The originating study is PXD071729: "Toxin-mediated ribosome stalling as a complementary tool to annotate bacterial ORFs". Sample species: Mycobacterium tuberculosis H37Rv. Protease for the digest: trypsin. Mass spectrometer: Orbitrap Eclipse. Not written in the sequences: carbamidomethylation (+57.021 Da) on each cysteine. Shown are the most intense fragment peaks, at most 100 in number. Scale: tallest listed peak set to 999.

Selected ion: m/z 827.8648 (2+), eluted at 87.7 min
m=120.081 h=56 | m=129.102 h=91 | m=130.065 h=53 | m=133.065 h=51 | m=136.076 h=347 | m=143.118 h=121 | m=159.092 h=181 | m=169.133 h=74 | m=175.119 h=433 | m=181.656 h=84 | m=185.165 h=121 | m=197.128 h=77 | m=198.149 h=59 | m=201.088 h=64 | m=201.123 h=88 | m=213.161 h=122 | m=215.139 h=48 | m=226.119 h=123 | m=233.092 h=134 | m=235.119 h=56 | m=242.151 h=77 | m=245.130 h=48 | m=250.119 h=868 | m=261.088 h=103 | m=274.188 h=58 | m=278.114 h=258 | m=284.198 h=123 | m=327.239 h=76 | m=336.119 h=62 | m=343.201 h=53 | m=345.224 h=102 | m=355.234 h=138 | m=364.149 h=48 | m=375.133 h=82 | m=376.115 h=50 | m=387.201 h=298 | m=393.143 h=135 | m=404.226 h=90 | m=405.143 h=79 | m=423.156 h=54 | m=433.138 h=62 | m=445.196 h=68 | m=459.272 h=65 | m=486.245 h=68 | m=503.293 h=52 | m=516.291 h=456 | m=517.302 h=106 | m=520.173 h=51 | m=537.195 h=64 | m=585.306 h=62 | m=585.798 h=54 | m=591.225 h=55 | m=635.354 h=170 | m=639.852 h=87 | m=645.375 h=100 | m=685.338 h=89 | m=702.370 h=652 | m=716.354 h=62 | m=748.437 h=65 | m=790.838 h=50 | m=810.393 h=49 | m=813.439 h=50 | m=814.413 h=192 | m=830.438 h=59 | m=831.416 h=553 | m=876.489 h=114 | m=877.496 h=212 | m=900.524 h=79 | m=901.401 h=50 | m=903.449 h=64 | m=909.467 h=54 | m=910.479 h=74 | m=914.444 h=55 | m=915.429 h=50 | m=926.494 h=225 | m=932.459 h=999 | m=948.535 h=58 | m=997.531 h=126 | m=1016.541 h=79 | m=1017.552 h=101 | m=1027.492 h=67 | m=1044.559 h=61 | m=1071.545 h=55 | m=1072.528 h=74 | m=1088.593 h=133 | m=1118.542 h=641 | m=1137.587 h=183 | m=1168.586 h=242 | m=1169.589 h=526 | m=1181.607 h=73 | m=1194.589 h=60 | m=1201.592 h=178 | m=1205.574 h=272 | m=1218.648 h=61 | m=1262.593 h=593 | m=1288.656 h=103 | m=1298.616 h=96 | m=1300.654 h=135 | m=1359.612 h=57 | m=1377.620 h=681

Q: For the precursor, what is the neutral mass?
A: (m/z − 1.00728) × 2 = 1653.715 Da.

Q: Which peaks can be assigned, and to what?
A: 932.459 y8, 250.119 a2, 1377.620 y12, 702.370 y6, 1118.542 y9, 1262.593 y11, 831.416 y7, 516.291 y5, 175.119 y1, 136.076 Y immonium, 1205.574 y10, 278.114 b2, 159.092 W immonium, 393.143 b3, 261.088 b2-NH3, 345.224 y3, 685.338 y6-NH3, 375.133 b3-H2O, 459.272 y4, 537.195 b5, 336.119 int. YDG, 433.138 b4-NH3, 274.188 y2, 1359.612 y12-H2O, 914.444 y8-H2O, 423.156 int. YDGS, 520.173 b5-NH3, 915.429 y8-NH3, 376.115 b3-NH3

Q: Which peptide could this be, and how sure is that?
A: NYDGSWTEWGNAVR (prob. 0.99)
Probable co-eluting peptide: GLANEPYCLPYTVR, 2+, precursor 826.91. Ions: 242.151 b3, 635.354 y5, 748.437 y6, 1168.586 y9